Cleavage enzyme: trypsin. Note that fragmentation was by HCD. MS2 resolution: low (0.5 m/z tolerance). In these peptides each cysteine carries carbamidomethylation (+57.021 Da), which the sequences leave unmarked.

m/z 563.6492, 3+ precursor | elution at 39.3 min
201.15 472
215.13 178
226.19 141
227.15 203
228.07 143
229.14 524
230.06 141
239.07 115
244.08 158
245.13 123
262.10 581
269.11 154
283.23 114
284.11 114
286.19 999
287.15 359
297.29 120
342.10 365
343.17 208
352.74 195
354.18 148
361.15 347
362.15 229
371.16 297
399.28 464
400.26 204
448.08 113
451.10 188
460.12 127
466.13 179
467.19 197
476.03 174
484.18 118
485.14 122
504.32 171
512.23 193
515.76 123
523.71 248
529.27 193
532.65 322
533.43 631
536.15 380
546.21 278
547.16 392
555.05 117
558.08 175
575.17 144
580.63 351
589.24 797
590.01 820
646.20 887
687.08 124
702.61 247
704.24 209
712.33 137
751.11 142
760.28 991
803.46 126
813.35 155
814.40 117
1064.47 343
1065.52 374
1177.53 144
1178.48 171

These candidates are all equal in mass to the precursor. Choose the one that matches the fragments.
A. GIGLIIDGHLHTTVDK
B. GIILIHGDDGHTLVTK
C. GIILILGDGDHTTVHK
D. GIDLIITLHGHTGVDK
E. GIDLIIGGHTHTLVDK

E

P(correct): 99%
Peaks accounted for:
m/z 262.10: y(2)
m/z 361.15: y(3)
m/z 575.17: y(5)
m/z 712.33: y(6)
m/z 813.35: y(7)
m/z 476.03: y(8)(2+)
m/z 504.32: y(9)(2+)
m/z 1064.47: y(10)
m/z 532.65: y(10)(2+)
m/z 1177.53: y(11)
m/z 589.24: y(11)(2+)
m/z 646.20: y(12)(2+)
m/z 702.61: y(13)(2+)
m/z 760.28: y(14)(2+)
m/z 286.19: b(3)
m/z 399.28: b(4)
m/z 512.23: b(5)
m/z 244.08: y(2)-18
m/z 371.16: a(4)